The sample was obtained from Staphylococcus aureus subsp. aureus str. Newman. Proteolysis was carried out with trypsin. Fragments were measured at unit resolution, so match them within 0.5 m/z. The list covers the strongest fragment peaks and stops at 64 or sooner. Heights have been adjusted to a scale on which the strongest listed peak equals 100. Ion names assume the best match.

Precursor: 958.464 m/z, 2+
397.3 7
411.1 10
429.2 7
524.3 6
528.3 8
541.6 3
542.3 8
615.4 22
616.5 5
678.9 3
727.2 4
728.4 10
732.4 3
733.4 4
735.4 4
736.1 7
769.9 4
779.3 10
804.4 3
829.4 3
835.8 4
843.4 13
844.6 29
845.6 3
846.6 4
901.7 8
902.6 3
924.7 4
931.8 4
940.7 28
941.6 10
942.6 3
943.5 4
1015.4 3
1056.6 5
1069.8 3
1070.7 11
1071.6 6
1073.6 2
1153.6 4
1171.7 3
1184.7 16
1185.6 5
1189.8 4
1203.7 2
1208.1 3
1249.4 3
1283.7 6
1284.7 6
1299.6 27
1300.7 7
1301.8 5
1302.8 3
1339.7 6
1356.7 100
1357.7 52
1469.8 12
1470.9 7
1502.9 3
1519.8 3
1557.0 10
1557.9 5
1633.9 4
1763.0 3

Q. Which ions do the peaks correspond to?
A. {"y3 +LEK(+8.01)": 397.3, "y4 +M": 528.3, "y5 +S": 615.4, "y6 +L": 728.4, "y7 +D": 843.4, "y9 +LN": 1070.7, "y10 +N": 1184.7, "y11 +D": 1299.6, "y12 +G": 1356.7, "y12++": 678.9, "y13 +I": 1469.8, "y13++": 735.4, "y14 +S": 1557.0, "y14++": 779.3, "y15++ +M": 844.6, "b7": 732.4, "b10 +NLN": 1073.6, "b14": 1519.8, "y12-NH3": 1339.7, "b4-H2O": 429.2, "b5-H2O": 542.3, "b8-NH3": 829.4, "b10-NH3": 1056.6, "b12-H2O": 1283.7, "b12-NH3": 1284.7, "y5 iso1": 616.5, "y9 iso1": 1071.6, "y10 iso1": 1185.6, "y11 iso1": 1300.7, "y12 iso1": 1357.7, "y13 iso1": 1470.9, "y14 iso1": 1557.9}

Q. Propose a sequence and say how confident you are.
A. EVMSIGDNLNDLSMLEK(+8.01)
Confidence: confident